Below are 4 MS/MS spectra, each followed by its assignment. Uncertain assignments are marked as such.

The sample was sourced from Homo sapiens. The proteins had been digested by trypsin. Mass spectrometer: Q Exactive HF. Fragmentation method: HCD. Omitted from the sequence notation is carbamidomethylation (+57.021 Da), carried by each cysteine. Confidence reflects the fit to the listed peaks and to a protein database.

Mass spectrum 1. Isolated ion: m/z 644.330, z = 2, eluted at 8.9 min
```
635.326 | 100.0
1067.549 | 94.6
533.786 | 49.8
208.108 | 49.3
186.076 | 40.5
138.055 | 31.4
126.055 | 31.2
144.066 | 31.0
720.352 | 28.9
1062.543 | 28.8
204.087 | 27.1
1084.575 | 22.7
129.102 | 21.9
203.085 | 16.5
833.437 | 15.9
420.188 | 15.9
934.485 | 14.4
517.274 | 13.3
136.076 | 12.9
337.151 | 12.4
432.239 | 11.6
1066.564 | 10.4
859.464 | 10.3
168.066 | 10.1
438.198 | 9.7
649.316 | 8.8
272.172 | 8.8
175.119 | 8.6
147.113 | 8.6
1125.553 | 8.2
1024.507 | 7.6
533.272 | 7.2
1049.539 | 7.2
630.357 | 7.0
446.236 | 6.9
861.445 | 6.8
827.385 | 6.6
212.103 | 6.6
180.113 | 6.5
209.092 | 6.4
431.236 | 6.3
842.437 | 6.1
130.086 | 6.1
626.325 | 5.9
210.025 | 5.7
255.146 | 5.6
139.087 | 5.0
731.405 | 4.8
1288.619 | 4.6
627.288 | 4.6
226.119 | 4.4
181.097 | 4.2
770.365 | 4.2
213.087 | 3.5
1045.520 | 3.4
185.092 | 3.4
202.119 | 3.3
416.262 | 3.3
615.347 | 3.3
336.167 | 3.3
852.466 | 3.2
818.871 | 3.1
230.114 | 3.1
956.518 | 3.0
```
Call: QPQTLASSPR, carrying O-linked sugar of composition HexNAc1 (+203.079 Da) at an undetermined site (highly likely)
Measured neutral mass: 1286.645 Da
Interpreted peaks: y1 +R 175.12, y2 +P 272.17, y4 +SS 446.24, y5 +A 517.27, y6 +L 630.36, y7 +T 731.41, y8 +Q 859.46, y9 +P 956.52, b2 +QP 226.12, y2-NH3 255.15, y8-NH3 842.44, b2-H2O 208.11, b2-NH3 209.09, b3-H2O 336.17, b3-NH3 337.15, b4-NH3 438.20, oxonium HexNAc fragment 138.06, oxonium HexNAc fragment 144.07, oxonium HexNAc-2H2O 168.07, oxonium HexNAc-H2O 186.08, oxonium HexNAc 204.09, Y0 1084.58

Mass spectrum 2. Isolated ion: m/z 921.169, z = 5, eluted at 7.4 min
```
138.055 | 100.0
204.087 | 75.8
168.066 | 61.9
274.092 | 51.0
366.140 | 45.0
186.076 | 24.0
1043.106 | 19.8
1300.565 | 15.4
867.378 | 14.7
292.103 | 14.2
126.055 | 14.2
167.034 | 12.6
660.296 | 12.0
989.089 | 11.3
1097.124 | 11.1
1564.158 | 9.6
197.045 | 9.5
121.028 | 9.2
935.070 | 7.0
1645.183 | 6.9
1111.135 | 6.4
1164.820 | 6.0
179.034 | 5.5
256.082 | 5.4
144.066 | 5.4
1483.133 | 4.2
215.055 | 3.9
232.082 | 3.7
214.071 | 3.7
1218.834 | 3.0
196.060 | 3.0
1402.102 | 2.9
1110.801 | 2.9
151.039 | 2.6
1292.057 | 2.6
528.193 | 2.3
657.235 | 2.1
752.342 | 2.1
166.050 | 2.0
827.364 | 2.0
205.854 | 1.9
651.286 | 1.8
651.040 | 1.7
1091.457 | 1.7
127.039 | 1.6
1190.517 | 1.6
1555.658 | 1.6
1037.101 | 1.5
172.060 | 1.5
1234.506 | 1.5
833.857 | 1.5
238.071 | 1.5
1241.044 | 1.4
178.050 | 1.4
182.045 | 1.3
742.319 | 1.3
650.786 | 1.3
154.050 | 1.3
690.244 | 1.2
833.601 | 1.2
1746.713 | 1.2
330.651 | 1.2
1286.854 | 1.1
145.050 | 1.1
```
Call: no reliable match
Measured neutral mass: 4600.809 Da

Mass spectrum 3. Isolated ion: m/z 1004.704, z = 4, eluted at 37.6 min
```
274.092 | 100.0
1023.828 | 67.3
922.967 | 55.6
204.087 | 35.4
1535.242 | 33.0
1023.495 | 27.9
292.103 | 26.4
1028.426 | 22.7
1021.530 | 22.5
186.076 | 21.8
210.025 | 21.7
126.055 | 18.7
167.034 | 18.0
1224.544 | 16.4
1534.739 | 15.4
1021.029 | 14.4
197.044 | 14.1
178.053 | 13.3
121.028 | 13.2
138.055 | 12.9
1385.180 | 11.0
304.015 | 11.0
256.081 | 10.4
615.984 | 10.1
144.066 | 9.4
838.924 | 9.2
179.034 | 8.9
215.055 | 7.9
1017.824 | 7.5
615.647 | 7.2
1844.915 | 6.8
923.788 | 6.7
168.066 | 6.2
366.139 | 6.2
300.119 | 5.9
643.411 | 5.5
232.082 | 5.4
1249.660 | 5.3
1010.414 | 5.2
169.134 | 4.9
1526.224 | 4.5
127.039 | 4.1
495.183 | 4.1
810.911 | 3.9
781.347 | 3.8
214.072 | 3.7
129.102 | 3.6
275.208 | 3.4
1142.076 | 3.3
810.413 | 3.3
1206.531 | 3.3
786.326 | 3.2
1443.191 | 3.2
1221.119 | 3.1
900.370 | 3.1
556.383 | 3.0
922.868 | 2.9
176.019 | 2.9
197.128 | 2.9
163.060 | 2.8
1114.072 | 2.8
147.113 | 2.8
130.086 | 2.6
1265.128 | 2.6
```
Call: SPDPSGSSAGGQPVPAGPGESPHGWESPALKK with O-linked sugar of composition HexNAc1Hex1NeuAc2 (+947.323 Da); the site is not settled (highly likely)
Measured neutral mass: 4014.787 Da
Interpreted peaks: y1 +K 147.11, y2 +K 275.21, y5 +PAL 556.38, y6 +S 643.41, y11 1249.66, y15(2+) 810.41, y16(2+) +G 838.92, y18 +PA 1844.92, y18(2+) 922.97, y18(3+) 615.65, y20(2+) +PV 1021.03, y23(2+) +GGQ 1142.08, y25(2+) +SA 1221.12, y29(2+) 1385.18, y29(3+) 923.79, b3 +SPD 300.12, b9 786.33, b11 +GG 900.37, b12 +Q 1028.43, b14 +PV 1224.54, y1-H2O 129.10, y1-NH3 130.09, b12-H2O 1010.41, b14-H2O 1206.53, oxonium HexNAc fragment 138.06, oxonium HexNAc fragment 144.07, oxonium HexNAc-2H2O 168.07, oxonium HexNAc-H2O 186.08, oxonium HexNAc 204.09, oxonium NeuAc-H2O 274.09, oxonium NeuAc 292.10, oxonium HexHexNAc 366.14, Y0(3+) 1023.50, Y0(2+) 1534.74, internal PV-CO 169.13, internal PV 197.13, y18(3+) M+1 615.98, y15(2+) M+1 810.91, y20(2+) M+1 1021.53, Y0(3+) M+1 1023.83, Y0(2+) M+1 1535.24

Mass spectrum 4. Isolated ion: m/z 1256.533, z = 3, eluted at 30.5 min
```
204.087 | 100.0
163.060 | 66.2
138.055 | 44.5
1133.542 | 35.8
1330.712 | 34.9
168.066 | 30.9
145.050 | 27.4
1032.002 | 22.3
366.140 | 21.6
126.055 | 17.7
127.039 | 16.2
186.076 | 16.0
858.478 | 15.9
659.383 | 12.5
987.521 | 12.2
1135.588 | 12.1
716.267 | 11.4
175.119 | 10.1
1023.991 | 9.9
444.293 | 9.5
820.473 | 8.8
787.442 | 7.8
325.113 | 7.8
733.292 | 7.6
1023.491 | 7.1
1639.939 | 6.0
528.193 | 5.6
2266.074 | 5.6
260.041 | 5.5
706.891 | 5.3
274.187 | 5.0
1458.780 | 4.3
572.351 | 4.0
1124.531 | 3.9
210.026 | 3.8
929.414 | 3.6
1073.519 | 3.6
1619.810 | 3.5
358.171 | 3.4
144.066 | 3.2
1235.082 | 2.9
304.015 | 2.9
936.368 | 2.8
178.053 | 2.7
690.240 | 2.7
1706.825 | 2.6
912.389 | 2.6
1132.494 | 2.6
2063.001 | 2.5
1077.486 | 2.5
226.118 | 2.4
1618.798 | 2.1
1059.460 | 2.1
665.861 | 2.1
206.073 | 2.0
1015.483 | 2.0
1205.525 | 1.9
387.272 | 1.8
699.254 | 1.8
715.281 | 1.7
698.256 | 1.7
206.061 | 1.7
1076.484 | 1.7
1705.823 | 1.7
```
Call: VGN[Glycan:HexNAc2Hex8]SSCQPVFEAQSQGLVR picked at isotope +2 (highly likely)
Theoretical neutral mass: 3764.5715 Da
Intensity explained: 67%
Bond coverage: 14 of 18
Organism: Homo sapiens
Measured neutral mass: 3766.577 Da (M+2 peak)
Interpreted peaks: y1 +R 175.12, y2 +V 274.19, y3 +L 387.27, y4 +G 444.29, y5 +Q 572.35, y6 +S 659.38, y7 +Q 787.44, y8 +A 858.48, y9 +E 987.52, y12 +PVF 1330.71, y12(2+) 665.86, y13 +Q 1458.78, y14 +C 1618.80, y15 +S 1705.82, b4 358.17, b7 +SCQ 733.29, b9 +PV 929.41, b10 +F 1076.48, b11 +E 1205.53, b7-H2O 715.28, b7-NH3 716.27, b9-NH3 912.39, b10-NH3 1059.46, oxonium HexNAc fragment 138.06, oxonium HexNAc fragment 144.07, oxonium HexNAc-2H2O 168.07, oxonium HexNAc-H2O 186.08, oxonium HexNAc 204.09, oxonium HexHexNAc 366.14, oxonium Hex2HexNAc 528.19, Y0(2+) 1032.00, Y1(2+) 1133.54, Y2(2+) 1235.08, Y0 2063.00, Y1 2266.07, internal QP 226.12, b10 M+1 1077.49, y14 M+1 1619.81, y15 M+1 1706.83